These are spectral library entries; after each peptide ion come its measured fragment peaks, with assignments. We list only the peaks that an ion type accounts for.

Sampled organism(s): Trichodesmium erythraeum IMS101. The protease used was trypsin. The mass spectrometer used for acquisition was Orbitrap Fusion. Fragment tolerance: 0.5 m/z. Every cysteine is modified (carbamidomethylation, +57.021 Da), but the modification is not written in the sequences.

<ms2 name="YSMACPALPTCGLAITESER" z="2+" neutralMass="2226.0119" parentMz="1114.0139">
<mass_to_charge>175.10 251.06 364.10 382.06 391.17 453.10 520.25 621.33 667.26 734.31 975.49 1315.68 1316.53 1317.56 1333.59 1334.62 1446.77 1447.70 1614.70 1615.74</mass_to_charge>
<y>77 85 66 67 102 114 94 132 131 45 122 76 130 63 999 831 86 67 377 304</y>
<annotation>"y1" "b2" "b3-H2O" "b3" "y3" "b4" "y4" "y5" "y12(2+)" "y6" "y9" "y12-H2O" "y12-NH3" "y12-NH3 iso1" "y12" "y12 iso1" "y13" "y13 iso1" "y15" "y15 iso1"</annotation>
</ms2>
Match confidence: almost certain